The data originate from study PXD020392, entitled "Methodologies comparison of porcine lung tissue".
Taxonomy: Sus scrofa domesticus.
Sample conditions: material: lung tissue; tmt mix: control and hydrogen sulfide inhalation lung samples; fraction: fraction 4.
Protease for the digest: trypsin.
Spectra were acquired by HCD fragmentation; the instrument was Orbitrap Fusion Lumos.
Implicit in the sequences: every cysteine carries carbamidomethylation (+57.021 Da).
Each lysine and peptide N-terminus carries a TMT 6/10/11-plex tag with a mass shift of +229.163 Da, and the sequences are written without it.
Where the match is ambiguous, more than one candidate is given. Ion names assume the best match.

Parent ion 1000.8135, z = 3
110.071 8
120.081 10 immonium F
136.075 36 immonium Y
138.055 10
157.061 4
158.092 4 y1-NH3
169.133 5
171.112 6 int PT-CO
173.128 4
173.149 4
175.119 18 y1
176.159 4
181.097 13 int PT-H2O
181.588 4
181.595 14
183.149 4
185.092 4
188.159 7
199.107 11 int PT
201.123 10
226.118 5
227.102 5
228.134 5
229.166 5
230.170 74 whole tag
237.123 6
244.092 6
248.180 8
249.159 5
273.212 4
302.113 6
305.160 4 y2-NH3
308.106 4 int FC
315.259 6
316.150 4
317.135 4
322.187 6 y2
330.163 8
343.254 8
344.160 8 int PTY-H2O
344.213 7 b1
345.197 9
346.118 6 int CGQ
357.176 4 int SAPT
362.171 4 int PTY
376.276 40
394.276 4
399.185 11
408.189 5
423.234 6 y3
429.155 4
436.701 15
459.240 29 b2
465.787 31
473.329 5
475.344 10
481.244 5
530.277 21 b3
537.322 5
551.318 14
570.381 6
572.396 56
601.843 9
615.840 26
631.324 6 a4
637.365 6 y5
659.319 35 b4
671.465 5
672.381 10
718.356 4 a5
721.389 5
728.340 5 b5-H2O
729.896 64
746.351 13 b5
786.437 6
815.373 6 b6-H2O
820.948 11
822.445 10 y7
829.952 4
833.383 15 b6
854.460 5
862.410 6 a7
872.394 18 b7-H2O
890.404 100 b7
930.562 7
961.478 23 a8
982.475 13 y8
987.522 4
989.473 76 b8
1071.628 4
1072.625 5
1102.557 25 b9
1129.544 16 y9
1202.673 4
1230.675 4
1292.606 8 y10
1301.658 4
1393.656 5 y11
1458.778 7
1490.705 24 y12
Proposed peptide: NDAESSGVLYSSAPTYFCGQTLTFR, 99%
Elemental formula: C129[13C]4H199N32[15N]O44S | Calculated monoisotopic mass: 2999.4174 Da | Matched intensity: 55% | Order not fixed by the main ion series: Y10-A13, G19-Q20, T21-L22
Probably mixed in: DKLDGNELDLSLSDLNEVPVK, 3+, precursor 1000.90. Ions: y1 376.28, y2 475.34, y3 572.40, y4 671.47, b4 930.56, b7 1230.68, b9 1458.78